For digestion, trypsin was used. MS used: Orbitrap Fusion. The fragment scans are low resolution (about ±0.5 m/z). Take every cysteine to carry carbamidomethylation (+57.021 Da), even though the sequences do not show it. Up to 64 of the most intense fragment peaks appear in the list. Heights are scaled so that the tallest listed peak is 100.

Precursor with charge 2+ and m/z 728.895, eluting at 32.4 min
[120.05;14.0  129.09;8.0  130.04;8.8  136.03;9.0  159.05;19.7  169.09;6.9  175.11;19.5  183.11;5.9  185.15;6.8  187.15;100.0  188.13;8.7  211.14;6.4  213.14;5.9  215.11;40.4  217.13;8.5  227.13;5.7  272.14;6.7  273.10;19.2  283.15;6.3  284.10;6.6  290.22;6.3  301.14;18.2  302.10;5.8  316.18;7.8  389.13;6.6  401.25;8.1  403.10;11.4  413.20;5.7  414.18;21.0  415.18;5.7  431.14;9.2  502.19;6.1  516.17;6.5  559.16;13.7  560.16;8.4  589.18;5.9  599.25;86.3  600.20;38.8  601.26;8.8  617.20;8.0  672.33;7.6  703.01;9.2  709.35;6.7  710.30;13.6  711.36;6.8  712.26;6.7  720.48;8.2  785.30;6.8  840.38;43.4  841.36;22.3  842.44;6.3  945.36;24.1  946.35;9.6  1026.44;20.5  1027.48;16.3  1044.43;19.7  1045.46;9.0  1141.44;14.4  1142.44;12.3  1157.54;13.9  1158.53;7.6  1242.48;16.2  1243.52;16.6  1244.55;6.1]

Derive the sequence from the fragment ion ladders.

The precursor ion (m/z 728.895, charge 2+) has a neutral mass of 1455.775 Da.

y series, C-terminal end first, starting from the mass of water plus a proton (19.018):
y1 175.11: +156.09 = R
y2 290.22: +115.11 = D
y3 389.13: +98.91 = V
y4 502.19: +113.06 = L/I
y5 599.25: +97.06 = P
y7 840.38: +241.13 = a gap (could be K/Q + L/I, in either order)
y8 1026.44: +186.06 = W
y9 1141.44: +115.00 = D
y10 1242.48: +101.04 = T
Intact peptide (MH+) less the final y ion: 214.30 = a gap (could be D + V, or L/I + T, in either order)

b series read N-terminus first; origin at a proton (1.007):
b2 215.11: +214.10 = a gap (could be D + V, or L/I + T, in either order)
b3 316.18: +101.07 = T
b4 431.14: +114.96 = D
b5 617.20: +186.06 = W

Putting the steps together: <214.10>TDW<241.13>PLVDR. This is not a full sequence. L is written for L/I.

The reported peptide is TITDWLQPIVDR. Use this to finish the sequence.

214.10: TI, 214.132 by calculation
241.13: LQ, 241.143 by calculation
Peptide mass: 1455.772 Da (calculated).

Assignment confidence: very high, 99%
Explained peaks: imm(W) at 159.05; y1 at 175.11; a2 at 187.15; b2 at 215.11; y2-18 at 272.14; y2-17 at 273.10; y2 at 290.22; b3 at 316.18; y3 at 389.13; a4 at 403.10; b4-18 at 413.20; b4 at 431.14; y4 at 502.19; a5 at 589.18; y5 at 599.25; y5 isotope at 600.20; b5 at 617.20; y6-18 at 709.35; y6-17 at 710.30; y6-17 isotope at 711.36; y7 at 840.38; y8 at 1026.44; y8 isotope at 1027.48; y9 at 1141.44; y9 isotope at 1142.44; y10 at 1242.48